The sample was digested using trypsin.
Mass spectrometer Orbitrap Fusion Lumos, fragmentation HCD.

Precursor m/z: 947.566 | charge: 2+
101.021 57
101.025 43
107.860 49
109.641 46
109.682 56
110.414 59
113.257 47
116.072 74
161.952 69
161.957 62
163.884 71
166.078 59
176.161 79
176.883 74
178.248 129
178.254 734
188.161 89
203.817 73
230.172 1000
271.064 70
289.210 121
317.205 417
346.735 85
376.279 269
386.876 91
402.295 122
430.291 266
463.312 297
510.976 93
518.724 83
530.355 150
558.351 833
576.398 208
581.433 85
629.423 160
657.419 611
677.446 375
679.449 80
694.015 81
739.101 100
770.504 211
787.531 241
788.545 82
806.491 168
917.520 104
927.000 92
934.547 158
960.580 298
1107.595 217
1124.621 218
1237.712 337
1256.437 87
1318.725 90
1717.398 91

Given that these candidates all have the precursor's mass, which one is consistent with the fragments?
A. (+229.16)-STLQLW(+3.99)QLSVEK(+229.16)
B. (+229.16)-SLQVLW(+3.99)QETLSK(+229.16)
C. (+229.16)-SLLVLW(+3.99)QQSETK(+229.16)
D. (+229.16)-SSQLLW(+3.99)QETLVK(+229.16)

The answer is B. Compare the matched b and y ions: 2 for A, 15 for B, 3 for C and 2 for D.

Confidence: 90%
Fragment ions: y1 = 376.279 | y2 = 463.312 | y3 = 576.398 | y4 = 677.446 | y5 = 806.491 | y6 = 934.547 | y7 = 1124.621 | y8 = 1237.712 | b1 = 317.205 | b2 = 430.291 | b3 = 558.351 | b4 = 657.419 | b5 = 770.504 | b6 = 960.580 | b9 = 1318.725 | y6-NH3 = 917.520 | y7-NH3 = 1107.595 | a1 = 289.210 | a2 = 402.295 | a3 = 530.355 | a4 = 629.423 | tag ion = 230.172